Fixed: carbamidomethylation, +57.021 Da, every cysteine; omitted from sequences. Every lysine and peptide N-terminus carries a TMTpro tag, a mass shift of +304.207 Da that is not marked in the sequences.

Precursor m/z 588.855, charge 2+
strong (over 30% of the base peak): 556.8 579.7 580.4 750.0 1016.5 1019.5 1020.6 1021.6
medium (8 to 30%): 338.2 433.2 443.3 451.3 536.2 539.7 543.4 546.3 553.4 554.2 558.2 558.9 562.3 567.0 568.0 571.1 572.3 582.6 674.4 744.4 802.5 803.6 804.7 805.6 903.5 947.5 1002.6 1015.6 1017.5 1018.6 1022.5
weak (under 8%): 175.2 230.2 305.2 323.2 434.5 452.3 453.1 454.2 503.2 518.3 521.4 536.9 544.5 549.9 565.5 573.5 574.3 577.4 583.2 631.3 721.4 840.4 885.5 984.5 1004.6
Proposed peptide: QLQQTVR (0.90)
PTMs: only the fixed ones
Formula: C44[13C]7H90N14[15N]2O15
Calculated mass: 1175.6947 Da
Explained intensity: 16%
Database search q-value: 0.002
Measured neutral mass: 1175.695 Da
Assignments:
y1	175.2
y4	503.2
y5	631.3
y6	744.4
b1	433.2
b2	546.3
b3	674.4
b4	802.5
b5	903.5
b6	1002.6
b5-H2O	885.5
b6-H2O	984.5
a2	518.3
p-H2O^2+	579.7

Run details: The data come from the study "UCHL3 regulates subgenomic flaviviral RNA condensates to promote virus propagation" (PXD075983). This one is from Homo sapiens. Experimental condition: strain: HEK293; material: streptavidin pulldown of cell lysate; extract: biotinylated proteins (BASU proximity labelling, streptavidin enrichment); mixed conditions: ZIKV sfRNA-BoxB or control RNA motif, Zika virus or mock infection. Digestion of the proteins employed trypsin. Which instrument and fragmentation? Q Exactive HF and CID. Fragment masses are of low resolution, good to about 0.5 m/z.